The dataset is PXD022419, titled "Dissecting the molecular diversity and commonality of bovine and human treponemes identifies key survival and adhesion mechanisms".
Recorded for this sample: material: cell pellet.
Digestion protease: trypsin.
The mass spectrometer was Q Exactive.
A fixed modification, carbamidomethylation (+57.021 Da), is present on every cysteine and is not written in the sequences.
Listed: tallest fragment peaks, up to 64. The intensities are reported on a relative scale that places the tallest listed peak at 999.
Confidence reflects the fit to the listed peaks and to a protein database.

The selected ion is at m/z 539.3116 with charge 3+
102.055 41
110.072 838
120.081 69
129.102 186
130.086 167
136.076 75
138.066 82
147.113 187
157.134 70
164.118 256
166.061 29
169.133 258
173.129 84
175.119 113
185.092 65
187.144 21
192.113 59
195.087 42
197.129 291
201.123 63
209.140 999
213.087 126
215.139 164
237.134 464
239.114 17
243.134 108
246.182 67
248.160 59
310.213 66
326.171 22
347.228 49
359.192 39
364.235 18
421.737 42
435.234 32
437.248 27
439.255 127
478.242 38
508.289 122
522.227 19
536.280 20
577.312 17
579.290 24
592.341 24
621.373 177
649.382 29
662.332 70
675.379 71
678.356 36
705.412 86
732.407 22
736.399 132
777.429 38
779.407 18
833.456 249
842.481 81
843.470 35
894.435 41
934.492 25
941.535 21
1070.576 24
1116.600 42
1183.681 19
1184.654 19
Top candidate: HVPVIEVHGTTVTVK
ID confidence: 99%
Alternative assignments: -
Mods: none; Calculated mass: 1614.9093 Da; Matched intensity: 65%; Residues the ladder does not order: H1-V2, P3-V4, G9-V12
Marked peaks:
| m/z | ion |
|---|---|
| 147.113 | y(1)+ |
| 246.182 | y(2)+ |
| 347.228 | y(3)+ |
| 705.412 | y(7)+ |
| 842.481 | y(8)+ |
| 421.737 | y(8)++ |
| 941.535 | y(9)+ |
| 1070.576 | y(10)+ |
| 1183.681 | y(11)+ |
| 592.341 | y(11)++ |
| 237.134 | b(2)+ |
| 675.379 | b(6)+ |
| 129.102 | y(1)-H2O+ |
| 130.086 | y(1)-NH3+ |
| 215.139 | y(4)-NH3++ |
| 209.140 | a(2)+ |
| 169.133 | internal-VP-CO |
| 173.129 | internal-TV-CO |
| 195.087 | internal-HG |
| 197.129 | internal-VP |
| 201.123 | internal-TV |
| 310.213 | internal-PVI |
| 359.192 | internal-GTTV |
| 439.255 | internal-PVIE |
| 102.055 | immonium E |
| 110.072 | immonium H |
Likely interfering peptide: IEPDIAYVR (2+, m/z 538.29): y(1)+ 175.119, b(2)+ 243.134, y(3)+ 437.248, y(4)+ 508.289, y(5)+ 621.373, y(6)+ 736.399, y(7)+ 833.456